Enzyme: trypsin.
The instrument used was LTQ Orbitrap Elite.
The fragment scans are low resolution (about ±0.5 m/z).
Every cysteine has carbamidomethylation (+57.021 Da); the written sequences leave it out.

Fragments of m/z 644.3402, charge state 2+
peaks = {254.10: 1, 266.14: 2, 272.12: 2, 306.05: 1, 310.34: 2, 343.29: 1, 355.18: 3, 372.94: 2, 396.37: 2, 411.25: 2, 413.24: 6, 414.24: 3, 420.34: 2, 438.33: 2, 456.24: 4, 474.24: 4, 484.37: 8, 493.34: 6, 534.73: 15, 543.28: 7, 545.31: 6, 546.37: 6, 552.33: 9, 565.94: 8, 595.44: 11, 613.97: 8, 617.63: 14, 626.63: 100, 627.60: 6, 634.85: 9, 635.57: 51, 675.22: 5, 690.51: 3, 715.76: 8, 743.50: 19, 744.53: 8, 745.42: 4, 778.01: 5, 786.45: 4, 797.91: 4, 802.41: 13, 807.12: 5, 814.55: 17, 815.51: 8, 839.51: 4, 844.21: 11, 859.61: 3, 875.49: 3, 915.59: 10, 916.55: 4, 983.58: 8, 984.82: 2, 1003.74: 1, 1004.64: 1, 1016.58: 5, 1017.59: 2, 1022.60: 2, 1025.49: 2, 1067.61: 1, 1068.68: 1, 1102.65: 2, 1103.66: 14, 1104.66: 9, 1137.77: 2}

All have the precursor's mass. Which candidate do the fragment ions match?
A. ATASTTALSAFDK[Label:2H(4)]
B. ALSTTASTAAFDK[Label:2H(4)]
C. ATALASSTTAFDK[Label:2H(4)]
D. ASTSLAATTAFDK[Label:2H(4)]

Candidate B. Looking at matched b and y ions, we get 6 for A, 16 for B, 7 for C and 8 for D.

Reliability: high, 99%
Fragment matches: 266.14 y2 | 355.18 b4-18 | 413.24 y3 | 456.24 b5-18 | 474.24 b5 | 484.37 y4 | 545.31 b6 | 552.33 y11(2+) | 635.57 parent-18(2+) | 743.50 y7 | 744.53 y7+i | 786.45 b9-18 | 814.55 y8 | 815.51 y8+i | 875.49 b10 | 915.59 y9 | 916.55 y9+i | 1004.64 b11-18 | 1016.58 y10 | 1017.59 y10+i | 1022.60 b11 | 1103.66 y11 | 1104.66 y11+i | 1137.77 b12